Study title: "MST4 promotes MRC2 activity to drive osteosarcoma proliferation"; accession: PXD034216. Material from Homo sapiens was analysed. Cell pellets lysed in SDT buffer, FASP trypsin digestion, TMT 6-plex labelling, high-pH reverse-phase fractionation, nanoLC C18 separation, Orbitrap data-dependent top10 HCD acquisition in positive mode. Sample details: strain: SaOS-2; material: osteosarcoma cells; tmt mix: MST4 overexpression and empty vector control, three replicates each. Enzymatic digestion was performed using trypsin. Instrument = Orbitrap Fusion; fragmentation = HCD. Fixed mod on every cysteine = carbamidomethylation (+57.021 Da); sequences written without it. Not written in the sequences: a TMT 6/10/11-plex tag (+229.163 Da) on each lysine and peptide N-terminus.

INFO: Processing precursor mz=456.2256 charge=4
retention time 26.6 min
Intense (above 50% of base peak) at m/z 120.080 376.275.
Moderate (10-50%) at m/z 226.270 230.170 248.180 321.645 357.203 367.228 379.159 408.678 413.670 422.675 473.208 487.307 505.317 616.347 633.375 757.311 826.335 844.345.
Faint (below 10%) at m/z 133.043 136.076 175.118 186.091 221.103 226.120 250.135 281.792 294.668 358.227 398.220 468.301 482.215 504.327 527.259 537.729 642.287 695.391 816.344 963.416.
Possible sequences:
* HCDDSFTPQEK (99%)
Modifications: only the fixed ones
Monoisotopic mass: 1820.8769 Da
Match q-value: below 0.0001
Source protein: Oxygen-dependent coproporphyrinogen-III oxidase, mitochondrial (CPOX, P36551)
Protein positions: 372-382
Peak annotations:
  120.080 F immonium
  133.043 C(cam) immonium
  226.120 internal PQ
  230.170 intact tag
  321.645 b3 2+
  357.203 y4-NH3 2+
  367.228 b1
  376.275 y1
  379.159 b4 2+
  413.670 b5-H2O 2+
  422.675 b5 2+
  487.307 y2-H2O
  505.317 y2
  527.259 b2
  537.729 b7-H2O 2+
  616.347 y3-NH3
  633.375 y3
  642.287 b3
  757.311 b4
  816.344 a5
  826.335 b5-H2O
  844.345 b5